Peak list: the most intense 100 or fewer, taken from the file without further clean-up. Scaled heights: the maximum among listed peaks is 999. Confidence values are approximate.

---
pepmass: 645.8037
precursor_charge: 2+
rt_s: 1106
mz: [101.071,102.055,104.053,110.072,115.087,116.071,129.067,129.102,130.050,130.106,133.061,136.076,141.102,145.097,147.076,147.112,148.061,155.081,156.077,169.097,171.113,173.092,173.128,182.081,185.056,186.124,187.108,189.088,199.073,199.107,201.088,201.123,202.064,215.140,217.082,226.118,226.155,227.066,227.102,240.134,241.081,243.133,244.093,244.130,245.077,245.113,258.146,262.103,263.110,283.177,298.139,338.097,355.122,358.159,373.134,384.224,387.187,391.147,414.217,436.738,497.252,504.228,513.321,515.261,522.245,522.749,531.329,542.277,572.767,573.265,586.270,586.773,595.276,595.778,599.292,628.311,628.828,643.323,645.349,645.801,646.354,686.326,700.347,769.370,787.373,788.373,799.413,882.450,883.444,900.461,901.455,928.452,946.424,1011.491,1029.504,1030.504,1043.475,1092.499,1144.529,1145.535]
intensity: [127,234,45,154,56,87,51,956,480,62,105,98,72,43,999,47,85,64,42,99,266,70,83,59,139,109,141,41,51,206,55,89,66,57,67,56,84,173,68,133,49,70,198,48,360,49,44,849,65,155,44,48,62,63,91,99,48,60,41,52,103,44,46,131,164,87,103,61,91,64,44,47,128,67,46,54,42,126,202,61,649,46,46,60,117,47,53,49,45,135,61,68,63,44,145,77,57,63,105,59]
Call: TPGKMQGSLEDQ (confidence 99%)
Calculated mass: 1289.5922 Da | Error: +0.5 ppm | Share of listed intensity explained: 58% | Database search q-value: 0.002 | Residues whose order the peaks leave open: G3-K4
Explained peaks:
y1+: 147.076
y2+: 262.103
y3+: 391.147
y4+: 504.228
y10+: 1092.499
y11++: 595.276
b2+: 199.107
b4+: 384.224
b5+: 515.261
b6+: 643.323
b7+: 700.347
b8+: 787.373
b9+: 900.461
b10+: 1029.504
b11+: 1144.529
b11++: 572.767
y1-H2O+: 129.067
y1-NH3+: 130.050
y2-H2O+: 244.093
y2-NH3+: 245.077
y3-H2O+: 373.134
y11-H2O++: 586.270
b5-H2O+: 497.252
b8-H2O+: 769.370
b9-H2O+: 882.450
b10-H2O+: 1011.491
a2+: 171.113
precursor++: 645.801
PG internal: 155.081
SL-CO internal: 173.128
GK internal: 186.124
SL internal: 201.123
LE-CO internal: 215.140
GSL-H2O internal: 240.134
LE internal: 243.133
GSL internal: 258.146
PGK internal: 283.177
LED internal: 358.159
GSLE internal: 387.187
PGKM internal: 414.217
PGKMQ internal: 542.277
Imm-Q: 101.071
Imm-E: 102.055
Imm-M: 104.053
y2+ iso1: 263.110
b11++ iso1: 573.265
y11-H2O++ iso1: 586.773
y11++ iso1: 595.778
b8+ iso1: 788.373
b10+ iso1: 1030.504
b11+ iso1: 1145.535

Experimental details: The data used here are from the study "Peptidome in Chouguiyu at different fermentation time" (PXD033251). Sampled organism(s): Siniperca chuatsi. Conditions of this sample: material: fermented fish (Chouguiyu); treatment: spontaneous fermentation; time: 8 days fermentation; extract: peptide extract (0.01 M HCl, ethanol deproteinised). Take into account that no protease digestion was applied to these peptides. MS2 spectra: HCD, acquired on Q Exactive HF.